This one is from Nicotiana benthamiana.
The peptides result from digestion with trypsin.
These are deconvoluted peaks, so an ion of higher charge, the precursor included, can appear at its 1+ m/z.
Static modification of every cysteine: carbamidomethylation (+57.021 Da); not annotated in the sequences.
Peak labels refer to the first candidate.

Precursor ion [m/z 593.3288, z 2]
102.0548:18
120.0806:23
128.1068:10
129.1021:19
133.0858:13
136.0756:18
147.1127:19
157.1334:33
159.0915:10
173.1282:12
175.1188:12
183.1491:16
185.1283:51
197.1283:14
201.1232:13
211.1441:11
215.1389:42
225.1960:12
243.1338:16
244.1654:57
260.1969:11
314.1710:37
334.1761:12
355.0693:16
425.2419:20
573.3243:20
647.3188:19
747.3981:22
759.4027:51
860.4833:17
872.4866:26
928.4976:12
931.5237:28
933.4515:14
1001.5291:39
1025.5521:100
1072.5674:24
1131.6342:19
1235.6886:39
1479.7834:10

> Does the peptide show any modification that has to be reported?
No, there is none to report.

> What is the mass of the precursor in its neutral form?
1184.643 Da. Working: subtract the proton mass 1.00728 from the m/z, then multiply by 2.

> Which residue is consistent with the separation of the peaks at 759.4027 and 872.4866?
Taking the difference yields 113.0839, in agreement with leucine or isoleucine (L/I), residue mass 113.0841.

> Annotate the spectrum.
* 147.1127 = y1 +K
* 244.1654 = y2 +P
* 573.3243 = y5 +TID
* 759.4027 = y6 +W
* 872.4866 = y7 +L
* 1001.5291 = y8 +E
* 1072.5674 = y9 +A
* 185.1283 = b2 +LA
* 314.1710 = b3 +E
* 129.1021 = y1-H2O
* 157.1334 = a2
* 102.0548 = E immonium
* 159.0915 = W immonium

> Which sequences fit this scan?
{"LAELWTIDPK": "99%"}

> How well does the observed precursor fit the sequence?
The expected m/z is 593.3293, making the error -0.9 ppm.